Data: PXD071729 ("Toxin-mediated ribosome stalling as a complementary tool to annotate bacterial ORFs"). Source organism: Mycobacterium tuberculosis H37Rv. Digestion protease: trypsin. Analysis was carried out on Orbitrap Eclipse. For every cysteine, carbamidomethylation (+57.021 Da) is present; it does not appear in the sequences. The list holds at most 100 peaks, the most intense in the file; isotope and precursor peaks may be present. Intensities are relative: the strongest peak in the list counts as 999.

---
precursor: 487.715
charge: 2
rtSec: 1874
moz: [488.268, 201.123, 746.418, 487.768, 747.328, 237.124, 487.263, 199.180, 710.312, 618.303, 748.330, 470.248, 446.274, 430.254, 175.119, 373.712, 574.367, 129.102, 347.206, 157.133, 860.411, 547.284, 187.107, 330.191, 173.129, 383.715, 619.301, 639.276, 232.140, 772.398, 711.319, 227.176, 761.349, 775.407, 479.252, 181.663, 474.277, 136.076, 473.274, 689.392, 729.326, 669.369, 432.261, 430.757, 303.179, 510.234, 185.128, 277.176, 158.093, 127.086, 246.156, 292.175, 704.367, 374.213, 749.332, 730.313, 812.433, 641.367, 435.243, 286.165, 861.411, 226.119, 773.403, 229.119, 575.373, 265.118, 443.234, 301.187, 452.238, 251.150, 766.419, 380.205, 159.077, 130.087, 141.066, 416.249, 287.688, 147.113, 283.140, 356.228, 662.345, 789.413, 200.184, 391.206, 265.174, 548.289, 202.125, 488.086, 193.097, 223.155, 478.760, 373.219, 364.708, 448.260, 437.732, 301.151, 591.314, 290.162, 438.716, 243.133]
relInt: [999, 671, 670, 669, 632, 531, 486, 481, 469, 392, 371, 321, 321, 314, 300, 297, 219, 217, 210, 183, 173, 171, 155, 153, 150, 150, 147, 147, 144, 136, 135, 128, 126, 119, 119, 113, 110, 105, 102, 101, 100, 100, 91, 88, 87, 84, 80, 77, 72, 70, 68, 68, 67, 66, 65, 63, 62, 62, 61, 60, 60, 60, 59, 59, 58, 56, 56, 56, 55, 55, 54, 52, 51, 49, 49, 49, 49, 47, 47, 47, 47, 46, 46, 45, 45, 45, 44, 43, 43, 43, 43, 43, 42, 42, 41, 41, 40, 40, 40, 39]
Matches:
1. TYAEYDGR - 0.99
Formula: C42H59N11O16
Monoisotopic mass: 973.4141 Da
Protein match: Esterase Rv1288 (Rv1288, P9WM39)
Observed mass: 973.415 Da
Matched peaks:
136.076: imm(Y)
158.093: y1-17
175.119: y1
232.140: y2
237.124: a2
265.118: b2
510.234: y4
639.276: y5
710.312: y6
711.319: y6 13C
Likely interfering peptide: DLGDKVTAR [z=2] - b2 229.119, y2 246.156, y3 347.206, y4 446.274, y5 574.367, y6 689.392, y7 746.418